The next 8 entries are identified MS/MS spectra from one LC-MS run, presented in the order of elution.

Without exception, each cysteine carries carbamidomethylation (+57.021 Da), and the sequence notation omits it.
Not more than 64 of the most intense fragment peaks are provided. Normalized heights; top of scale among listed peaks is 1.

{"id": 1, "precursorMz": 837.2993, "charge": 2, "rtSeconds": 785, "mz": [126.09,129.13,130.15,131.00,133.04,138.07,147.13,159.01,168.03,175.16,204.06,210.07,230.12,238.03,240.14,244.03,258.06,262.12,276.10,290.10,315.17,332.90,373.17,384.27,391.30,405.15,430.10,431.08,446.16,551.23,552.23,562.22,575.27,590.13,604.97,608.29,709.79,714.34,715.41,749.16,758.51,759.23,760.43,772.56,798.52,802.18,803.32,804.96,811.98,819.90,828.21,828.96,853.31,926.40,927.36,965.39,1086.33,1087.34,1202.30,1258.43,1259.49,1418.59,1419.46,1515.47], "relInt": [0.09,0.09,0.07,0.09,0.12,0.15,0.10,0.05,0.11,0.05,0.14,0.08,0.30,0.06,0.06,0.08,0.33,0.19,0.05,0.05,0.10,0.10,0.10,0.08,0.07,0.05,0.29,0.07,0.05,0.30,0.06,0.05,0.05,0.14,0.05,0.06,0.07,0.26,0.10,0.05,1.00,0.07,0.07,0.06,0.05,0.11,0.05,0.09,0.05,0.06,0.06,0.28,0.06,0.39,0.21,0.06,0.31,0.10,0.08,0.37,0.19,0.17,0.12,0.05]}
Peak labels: 129.13 y1-H2O, 131.00 a2, 147.13 y1, 159.01 b2, 238.03 b3-H2O, 262.12 y2, 373.17 y3-H2O, 391.30 y3, 551.23 y4, 552.23 y4 M+1, 709.79 y11++, 714.34 y5, 715.41 y5 M+1, 758.51 y12++, 926.40 y7, 927.36 y7 M+1, 1086.33 y8, 1087.34 y8 M+1, 1258.43 y10, 1259.49 y10 M+1, 1418.59 y11, 1419.46 y11 M+1, 1515.47 y12
Proposed peptide: GTPCGDCPDYCEDK - 99%
Mods: only the fixed ones | Calculated mass: 1672.5804 Da | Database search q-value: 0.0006

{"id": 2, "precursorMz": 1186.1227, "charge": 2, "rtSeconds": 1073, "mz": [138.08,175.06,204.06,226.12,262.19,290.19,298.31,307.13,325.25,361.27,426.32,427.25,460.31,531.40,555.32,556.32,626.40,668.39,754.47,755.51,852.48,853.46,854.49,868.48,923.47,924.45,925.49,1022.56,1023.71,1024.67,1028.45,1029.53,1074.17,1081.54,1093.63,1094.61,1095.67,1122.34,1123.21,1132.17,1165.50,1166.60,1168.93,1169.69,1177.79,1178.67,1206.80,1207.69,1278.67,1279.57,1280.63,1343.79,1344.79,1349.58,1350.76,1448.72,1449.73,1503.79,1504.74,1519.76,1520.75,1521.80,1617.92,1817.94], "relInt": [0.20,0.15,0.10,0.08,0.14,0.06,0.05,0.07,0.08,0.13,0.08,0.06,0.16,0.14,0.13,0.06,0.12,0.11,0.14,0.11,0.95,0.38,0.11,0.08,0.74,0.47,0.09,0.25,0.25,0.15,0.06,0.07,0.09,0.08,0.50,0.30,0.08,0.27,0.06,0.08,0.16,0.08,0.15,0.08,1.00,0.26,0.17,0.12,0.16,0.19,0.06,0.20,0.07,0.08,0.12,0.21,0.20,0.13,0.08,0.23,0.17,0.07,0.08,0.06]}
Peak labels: 175.06 y1, 226.12 b2, 262.19 y2, 307.13 b3-H2O, 325.25 b3, 361.27 y3, 426.32 b4, 460.31 y4, 531.40 y5, 555.32 b5, 626.40 b6, 668.39 y6, 754.47 b7, 852.48 y8, 853.46 y8 M+1, 868.48 b8, 923.47 y9, 924.45 y9 M+1, 1022.56 y10, 1028.45 b9, 1093.63 y11, 1094.61 y11 M+1, 1122.34 y21++, 1165.50 b10, 1166.60 b10 M+1, 1206.80 y12, 1207.69 y12 M+1, 1278.67 b11, 1343.79 y13, 1344.79 y13 M+1, 1349.58 b12, 1448.72 b13, 1449.73 b13 M+1, 1503.79 y14, 1504.74 y14 M+1, 1519.76 b14, 1520.75 b14 M+1, 1617.92 y15
Proposed peptide: KPVTEAQNCHLAVAPSHAVVSR - 99%
Mods: only the fixed ones | Calculated mass: 2370.2226 Da | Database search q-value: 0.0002

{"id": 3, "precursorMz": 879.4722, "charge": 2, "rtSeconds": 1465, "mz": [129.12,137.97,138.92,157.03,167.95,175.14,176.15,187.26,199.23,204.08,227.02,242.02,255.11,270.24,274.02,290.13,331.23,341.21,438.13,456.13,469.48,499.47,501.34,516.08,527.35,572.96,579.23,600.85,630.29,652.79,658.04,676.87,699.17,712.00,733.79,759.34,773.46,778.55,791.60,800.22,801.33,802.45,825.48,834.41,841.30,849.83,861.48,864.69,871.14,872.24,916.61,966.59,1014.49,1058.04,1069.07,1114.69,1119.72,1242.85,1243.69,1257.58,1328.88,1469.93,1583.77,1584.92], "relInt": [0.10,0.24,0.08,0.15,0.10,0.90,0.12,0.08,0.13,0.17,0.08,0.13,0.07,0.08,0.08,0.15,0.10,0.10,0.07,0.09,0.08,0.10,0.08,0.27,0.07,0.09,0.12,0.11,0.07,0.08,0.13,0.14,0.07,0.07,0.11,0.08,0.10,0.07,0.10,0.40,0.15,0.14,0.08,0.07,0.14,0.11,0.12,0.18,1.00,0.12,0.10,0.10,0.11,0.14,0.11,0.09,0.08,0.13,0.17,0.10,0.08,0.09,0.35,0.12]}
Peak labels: 129.12 a1, 157.03 y1-H2O, 175.14 y1, 242.02 a2, 270.24 b2, 290.13 y2, 501.34 b4, 516.08 y4, 1014.49 y9, 1114.69 b11, 1242.85 b12, 1257.58 y12, 1328.88 y13, 1583.77 b15, 1584.92 b15 M+1
Proposed peptide: RLCAATASILGKPEDR - 99%
Mods: only the fixed ones | Calculated mass: 1756.9254 Da | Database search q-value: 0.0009

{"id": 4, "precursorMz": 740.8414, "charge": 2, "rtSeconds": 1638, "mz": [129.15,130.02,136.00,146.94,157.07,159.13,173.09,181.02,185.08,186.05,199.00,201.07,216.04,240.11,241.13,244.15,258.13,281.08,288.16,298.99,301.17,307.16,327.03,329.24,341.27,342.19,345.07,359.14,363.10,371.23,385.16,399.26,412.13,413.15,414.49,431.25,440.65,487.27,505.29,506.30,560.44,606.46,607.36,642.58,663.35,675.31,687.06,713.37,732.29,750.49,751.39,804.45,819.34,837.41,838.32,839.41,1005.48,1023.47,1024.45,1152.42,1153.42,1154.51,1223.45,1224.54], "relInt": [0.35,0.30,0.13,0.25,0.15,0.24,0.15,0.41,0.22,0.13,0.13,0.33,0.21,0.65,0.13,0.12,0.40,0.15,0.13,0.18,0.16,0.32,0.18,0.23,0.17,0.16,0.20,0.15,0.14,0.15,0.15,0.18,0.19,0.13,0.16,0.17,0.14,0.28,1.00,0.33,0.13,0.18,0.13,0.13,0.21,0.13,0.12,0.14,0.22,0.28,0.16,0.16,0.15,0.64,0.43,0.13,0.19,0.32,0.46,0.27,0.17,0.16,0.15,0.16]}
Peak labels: 129.15 y1-H2O, 159.13 Imm-W, 240.11 b3-H2O, 258.13 b3, 301.17 a4, 307.16 y2, 329.24 b4, 487.27 y4-H2O, 505.29 y4, 506.30 y4 M+1, 606.46 y5, 663.35 y6, 713.37 b7-H2O, 750.49 y7, 751.39 y7 M+1, 819.34 y8-H2O, 837.41 y8, 838.32 y8 M+1, 1005.48 y9-H2O, 1023.47 y9, 1152.42 y10, 1153.42 y10 M+1, 1223.45 y11
Proposed peptide: GSIAEWSSGTPTCK - 99%
Mods: only the fixed ones | Calculated mass: 1479.6664 Da | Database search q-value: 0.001

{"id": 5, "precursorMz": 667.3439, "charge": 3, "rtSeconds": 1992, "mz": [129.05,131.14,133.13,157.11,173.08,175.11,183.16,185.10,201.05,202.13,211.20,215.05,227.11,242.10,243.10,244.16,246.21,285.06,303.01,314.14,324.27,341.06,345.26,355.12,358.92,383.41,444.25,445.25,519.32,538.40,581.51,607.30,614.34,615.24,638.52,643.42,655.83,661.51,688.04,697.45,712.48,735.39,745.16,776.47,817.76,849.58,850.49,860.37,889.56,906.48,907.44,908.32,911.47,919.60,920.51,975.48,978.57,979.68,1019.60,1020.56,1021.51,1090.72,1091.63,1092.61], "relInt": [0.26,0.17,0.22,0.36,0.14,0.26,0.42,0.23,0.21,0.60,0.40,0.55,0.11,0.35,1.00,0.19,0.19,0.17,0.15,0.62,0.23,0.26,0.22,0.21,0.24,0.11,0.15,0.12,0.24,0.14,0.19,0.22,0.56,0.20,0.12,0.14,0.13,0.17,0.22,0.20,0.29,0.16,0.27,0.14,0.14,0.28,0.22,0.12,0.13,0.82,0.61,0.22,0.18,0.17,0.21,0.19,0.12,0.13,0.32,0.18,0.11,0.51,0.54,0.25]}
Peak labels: 157.11 y1-H2O, 175.11 y1, 185.10 b2-NH3, 202.13 b2, 285.06 b3-H2O, 303.01 b3, 614.34 y5, 615.24 y5 M+1, 638.52 y11++ or y17+++, 661.51 precursor-H2O+++, 688.04 y12++, 697.45 a7, 849.58 y15++, 860.37 y7, 975.48 y8
Proposed peptide: SNTPILVDGKDVM(+15.99)PEVNR - 90%
Mods: oxidation on M13 | Calculated mass: 1999.0044 Da | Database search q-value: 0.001

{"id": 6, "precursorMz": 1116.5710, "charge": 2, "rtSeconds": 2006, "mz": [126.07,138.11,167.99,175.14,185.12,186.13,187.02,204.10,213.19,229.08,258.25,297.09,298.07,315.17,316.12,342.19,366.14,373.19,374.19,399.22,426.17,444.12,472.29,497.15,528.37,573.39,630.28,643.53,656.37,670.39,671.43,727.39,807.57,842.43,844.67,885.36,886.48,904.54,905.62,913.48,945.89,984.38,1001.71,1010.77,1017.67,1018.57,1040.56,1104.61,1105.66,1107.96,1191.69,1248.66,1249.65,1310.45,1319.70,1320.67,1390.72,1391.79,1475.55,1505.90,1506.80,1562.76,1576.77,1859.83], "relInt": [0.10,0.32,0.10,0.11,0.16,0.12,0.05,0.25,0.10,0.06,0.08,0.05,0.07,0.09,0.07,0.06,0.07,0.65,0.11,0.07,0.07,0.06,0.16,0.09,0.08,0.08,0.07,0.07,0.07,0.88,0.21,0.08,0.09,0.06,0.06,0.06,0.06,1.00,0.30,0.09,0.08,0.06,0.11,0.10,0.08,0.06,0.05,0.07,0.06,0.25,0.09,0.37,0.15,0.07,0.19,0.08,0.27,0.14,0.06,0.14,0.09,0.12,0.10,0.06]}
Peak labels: 175.14 y1, 185.12 a2, 213.19 b2, 258.25 y2-H2O, 342.19 b3, 373.19 y3, 374.19 y3 M+1, 399.22 b4, 472.29 y4, 528.37 b5, 573.39 y5, 656.37 b6, 670.39 y6, 671.43 y6 M+1, 727.39 b7, 807.57 y7, 842.43 b8, 885.36 a9, 886.48 y8-H2O, 904.54 y8, 905.62 y8 M+1, 913.48 b9, 945.89 y19++, 984.38 b10, 1001.71 y20-H2O++, 1010.77 y20++, 1017.67 y9, 1018.57 y9 M+1, 1104.61 y10, 1105.66 y10 M+1, 1191.69 y11, 1248.66 y12, 1249.65 y12 M+1, 1319.70 y13, 1320.67 y13 M+1, 1390.72 y14, 1391.79 y14 M+1, 1505.90 y15, 1506.80 y15 M+1, 1562.76 b16, 1576.77 y16, 1859.83 b19
Proposed peptide: LVEGEQADAAGSSLPHPTVPTR - 99%
Mods: none | Calculated mass: 2231.1182 Da | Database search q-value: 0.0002

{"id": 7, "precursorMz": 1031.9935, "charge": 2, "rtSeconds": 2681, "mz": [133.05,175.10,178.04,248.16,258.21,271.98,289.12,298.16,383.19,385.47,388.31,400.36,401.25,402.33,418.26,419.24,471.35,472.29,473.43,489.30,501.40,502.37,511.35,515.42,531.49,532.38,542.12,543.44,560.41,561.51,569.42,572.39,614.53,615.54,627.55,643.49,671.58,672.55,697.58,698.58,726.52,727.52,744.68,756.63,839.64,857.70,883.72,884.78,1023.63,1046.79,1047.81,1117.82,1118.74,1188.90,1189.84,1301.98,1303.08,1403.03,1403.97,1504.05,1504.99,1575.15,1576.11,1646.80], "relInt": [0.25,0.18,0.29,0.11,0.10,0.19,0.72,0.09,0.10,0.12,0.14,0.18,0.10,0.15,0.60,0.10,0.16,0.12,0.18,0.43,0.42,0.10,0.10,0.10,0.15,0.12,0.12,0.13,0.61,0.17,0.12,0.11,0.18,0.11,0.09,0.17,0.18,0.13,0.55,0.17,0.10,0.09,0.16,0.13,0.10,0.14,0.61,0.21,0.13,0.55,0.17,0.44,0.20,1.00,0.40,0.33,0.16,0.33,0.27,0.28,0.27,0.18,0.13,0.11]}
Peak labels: 289.12 b2, 385.47 y3-NH3, 400.36 b3-H2O, 402.33 y3, 418.26 b3, 419.24 b3 M+1, 471.35 b4-H2O, 489.30 b4, 543.44 b5-NH3, 560.41 b5 or y5, 643.49 b6-H2O, 697.58 y6, 698.58 y6 M+1, 744.68 b7-H2O, 857.70 b8-H2O, 883.72 y7, 884.78 y7 M+1, 1046.79 y8, 1047.81 y8 M+1, 1117.82 y9, 1118.74 y9 M+1, 1188.90 y10, 1189.84 y10 M+1, 1301.98 y11, 1303.08 y11 M+1, 1403.03 y12, 1403.97 y12 M+1, 1504.05 y13 or b13, 1575.15 y14, 1576.11 y14 M+1
Proposed peptide: CQEAATTIAAYWHGTQVR - 99%
Mods: only the fixed ones | Calculated mass: 2061.9691 Da | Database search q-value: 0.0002

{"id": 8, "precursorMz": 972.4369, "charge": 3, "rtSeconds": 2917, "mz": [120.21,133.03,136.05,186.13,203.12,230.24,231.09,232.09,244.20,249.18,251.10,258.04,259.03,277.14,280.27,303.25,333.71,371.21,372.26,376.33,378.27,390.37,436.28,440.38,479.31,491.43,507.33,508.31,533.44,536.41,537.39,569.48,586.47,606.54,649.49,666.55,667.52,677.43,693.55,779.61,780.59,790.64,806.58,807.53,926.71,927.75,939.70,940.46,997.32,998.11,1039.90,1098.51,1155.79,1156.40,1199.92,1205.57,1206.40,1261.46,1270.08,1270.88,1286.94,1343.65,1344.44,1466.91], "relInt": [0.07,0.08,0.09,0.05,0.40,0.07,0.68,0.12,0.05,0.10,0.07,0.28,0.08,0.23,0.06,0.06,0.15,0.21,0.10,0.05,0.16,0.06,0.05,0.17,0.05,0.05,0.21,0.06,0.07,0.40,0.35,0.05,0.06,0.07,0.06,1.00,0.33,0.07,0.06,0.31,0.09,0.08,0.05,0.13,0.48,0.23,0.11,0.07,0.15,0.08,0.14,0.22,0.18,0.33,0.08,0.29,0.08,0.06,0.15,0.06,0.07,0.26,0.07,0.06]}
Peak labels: 120.21 Imm-F, 136.05 Imm-Y, 203.12 a2, 231.09 b2, 303.25 y3, 333.71 y6++, 378.27 b3, 390.37 y7++, 440.38 y4, 479.31 a4, 507.33 b4, 508.31 b4 M+1, 569.48 y5, 606.54 b5, 649.49 y6-NH3, 666.55 y6, 667.52 y6 M+1, 693.55 a6, 779.61 y7, 780.59 y7 M+1, 806.58 b14-H2O++, 926.71 y8, 927.75 y8 M+1, 939.70 y16++, 997.32 y17++, 1039.90 y9, 1155.79 y20++, 1199.92 y10, 1286.94 y11, 1466.91 b13
Proposed peptide: TEFEVDSDDRSGQYSCIFLPEHAGR - 99%
Mods: only the fixed ones | Calculated mass: 2914.2828 Da | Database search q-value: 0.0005

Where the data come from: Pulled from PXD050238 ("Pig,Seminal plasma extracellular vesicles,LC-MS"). The biological source of the sample is Sus scrofa domesticus. The sample: strain: Yorkshire; material: seminal plasma extracellular vesicles; extract: ultracentrifugation-isolated vesicles, urea lysis, FASP trypsin digest. The protease here was trypsin. Note that the data were acquired on Orbitrap Fusion with HCD fragmentation. Low-resolution MS/MS; allow 0.5 m/z on fragment masses.